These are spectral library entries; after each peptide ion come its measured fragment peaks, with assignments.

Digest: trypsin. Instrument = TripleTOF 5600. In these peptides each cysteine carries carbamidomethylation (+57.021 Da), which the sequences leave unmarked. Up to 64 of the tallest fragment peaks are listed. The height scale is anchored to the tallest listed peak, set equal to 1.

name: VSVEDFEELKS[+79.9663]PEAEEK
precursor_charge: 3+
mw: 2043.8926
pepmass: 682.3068
mz: [102.057, 110.070, 120.085, 129.105, 159.111, 168.061, 186.076, 187.108, 229.116, 231.067, 235.115, 241.080, 245.079, 258.143, 263.109, 277.116, 296.125, 387.205, 392.148, 394.093, 406.155, 418.248, 421.138, 427.182, 450.205, 495.244, 499.217, 505.226, 521.197, 556.221, 589.261, 620.301, 622.310, 647.279, 649.287, 702.337, 763.317, 771.353, 816.341, 833.370, 854.403, 869.325, 880.925, 881.396, 973.417, 973.935, 1004.360, 1042.471, 1058.421, 1076.573, 1110.519, 1157.457, 1168.547, 1174.528, 1239.546, 1534.687, 1676.840, 1759.722, 1767.819, 1799.684, 1858.785]
intensity: [0.10, 0.15, 0.15, 0.10, 0.25, 0.15, 0.10, 0.40, 0.20, 0.15, 0.24, 0.20, 0.25, 0.44, 0.25, 0.39, 0.40, 0.15, 0.20, 0.15, 0.25, 0.15, 0.15, 0.20, 0.20, 0.20, 0.15, 0.15, 0.15, 0.15, 0.15, 0.20, 0.15, 0.20, 0.15, 0.88, 0.25, 0.60, 0.15, 0.15, 0.15, 0.20, 0.17, 0.25, 0.95, 0.55, 0.10, 0.15, 0.10, 0.10, 0.25, 0.15, 0.12, 0.10, 0.10, 0.10, 0.05, 0.65, 0.05, 0.05, 1.00]
ann: [null, null, null, null, "a2", null, null, "b2", "internal-VE", null, null, null, null, "y2-18", null, "internal-FE", null, null, "internal-EDF", null, null, null, null, "internal-PEAE", null, null, "y8^2", null, null, "internal-PEAEE", null, null, null, null, null, "y6", null, "y7-98", null, null, null, "y7", "y15-98^2", null, "y16^2", null, null, null, null, null, "y9", null, null, null, "y10", null, null, "y14", null, null, "y15"]
Posterior probability: 99%

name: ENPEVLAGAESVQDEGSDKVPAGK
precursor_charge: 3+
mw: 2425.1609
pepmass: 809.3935
mz: [129.100, 169.085, 169.135, 184.131, 185.163, 199.107, 204.130, 216.100, 217.083, 226.082, 227.099, 244.091, 244.123, 308.160, 323.138, 326.168, 343.206, 345.139, 372.226, 424.172, 452.182, 453.165, 470.190, 511.237, 524.236, 551.251, 552.236, 569.255, 599.394, 656.802, 664.331, 665.319, 682.343, 753.393, 760.368, 773.352, 797.727, 803.396, 803.715, 842.335, 865.427, 872.923, 873.440, 930.458, 979.483, 987.521, 1043.500, 1067.509, 1093.053, 1102.526, 1174.529, 1213.556, 1230.584, 1231.611, 1302.600, 1329.671, 1373.618, 1416.681, 1470.675, 1486.693, 1673.796, 1857.922, 1956.938, 2183.080]
intensity: [0.04, 0.06, 0.06, 0.06, 0.06, 0.08, 0.06, 0.06, 0.06, 0.18, 0.29, 0.29, 0.06, 0.08, 0.16, 0.33, 0.08, 0.08, 0.77, 0.06, 0.12, 0.10, 0.17, 0.08, 0.08, 0.22, 0.10, 0.14, 0.12, 0.08, 0.12, 0.10, 0.14, 0.10, 0.15, 0.12, 0.08, 0.14, 0.16, 0.08, 0.06, 0.61, 0.19, 0.10, 0.06, 0.06, 0.08, 0.08, 0.06, 0.20, 0.06, 0.07, 0.08, 0.08, 0.22, 0.06, 0.10, 0.12, 0.06, 0.06, 0.71, 0.53, 0.12, 1.00]
ann: [null, null, null, null, null, null, null, "a2", "internal-ES", "b2-18", null, "b2", null, null, "b3-18", null, null, "internal-GAES", "y4", null, "b4-18", "b4-17", "b4", null, null, "b5-18", "b5-17", "b5", "y6", null, "b6-18", "b6-17", "b6", null, null, null, null, "p-18^3", "p-17^3", null, null, "y18^2", null, null, null, "y10", "y21^2", "b21-18^2", null, "y11", null, "y12-17", "y12", null, null, "y13", null, "y14", null, null, "y17", "y19", null, "y22"]
Posterior probability: 99%

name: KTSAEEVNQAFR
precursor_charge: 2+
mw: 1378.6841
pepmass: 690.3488
mz: [129.103, 184.133, 198.109, 202.144, 230.142, 239.063, 255.070, 271.130, 276.168, 306.099, 313.071, 327.087, 391.219, 399.104, 420.172, 434.160, 452.173, 463.164, 471.129, 489.275, 507.152, 507.192, 517.266, 589.824, 618.295, 635.326, 641.852, 681.343, 681.841, 734.389, 735.422, 745.378, 863.425, 992.477, 993.493, 1063.517, 1150.551, 1233.581, 1251.607, 1379.696]
intensity: [0.06, 0.09, 0.01, 0.02, 0.02, 0.01, 0.02, 0.02, 0.01, 0.02, 0.02, 0.10, 0.02, 0.05, 0.02, 0.04, 0.01, 0.03, 0.12, 0.01, 0.03, 0.04, 0.02, 0.01, 0.01, 0.05, 0.02, 0.02, 0.05, 0.03, 0.01, 0.01, 0.06, 0.06, 0.01, 0.05, 0.19, 0.02, 0.18, 1.00]
ann: [null, null, null, null, null, null, null, null, null, null, null, null, null, null, null, null, null, null, null, null, null, null, "b5", null, "y5-17", "y5", null, "p-18^2", "p-17^2", "y6", null, "b7", "y7", "y8", null, "y9", "y10", "y11-18", "y11", "p"]
Posterior probability: 99%

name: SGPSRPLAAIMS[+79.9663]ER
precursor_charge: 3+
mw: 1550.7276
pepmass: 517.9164
mz: [112.089, 115.088, 117.067, 145.060, 158.094, 175.117, 183.151, 185.092, 185.129, 199.070, 202.114, 211.146, 227.112, 244.142, 282.177, 304.165, 308.090, 324.163, 338.154, 341.198, 353.220, 356.152, 373.185, 383.719, 398.219, 419.234, 426.283, 437.245, 471.163, 485.245, 487.192, 504.224, 523.336, 551.326, 580.365, 594.370, 602.198, 617.304, 622.369, 665.419, 667.392, 679.383, 683.867, 688.344, 693.407, 693.411, 695.391, 704.341, 715.289, 722.428, 738.425, 750.419, 759.382, 766.421, 786.326, 806.503, 809.461, 837.453, 922.533, 950.552, 969.523, 1212.655, 1309.713, 1407.692]
intensity: [0.05, 0.05, 0.07, 0.08, 0.06, 0.15, 0.07, 0.04, 0.04, 0.06, 0.05, 0.04, 0.07, 0.05, 0.06, 0.14, 0.06, 0.09, 0.04, 0.12, 0.04, 0.06, 0.14, 0.06, 0.06, 0.09, 0.06, 0.15, 0.09, 0.10, 0.05, 1.00, 0.05, 0.09, 0.04, 0.08, 0.10, 0.38, 0.14, 0.06, 0.08, 0.06, 0.06, 0.26, 0.17, 0.05, 0.08, 0.07, 0.07, 0.06, 0.09, 0.08, 0.14, 0.13, 0.05, 0.05, 0.12, 0.36, 0.04, 0.06, 0.14, 0.10, 0.22, 0.11]
ann: ["imm(R-17)", null, "a2", "b2", "y1-17", "y1", "internal-PL-28", "internal-PS", "internal-LA", null, null, "internal-PL", null, "internal-SR", null, "y2", null, null, null, null, "internal-PLAA", null, "y3-98", "b8^2", "internal-GPSR", "b9^2", null, null, "y3", "b5", null, "y4-98", null, null, null, null, "y4", "y5-98", "internal-PSRPLA", null, "a7", null, "y13-98^2", "y6-98", null, null, "b7", "y12^2", "y5", null, "a8", null, "y7-98", "b8", "y6", null, null, "b9", null, "b10", "y9-98", "y11-98", "y12-98", "y12"]
Posterior probability: 99%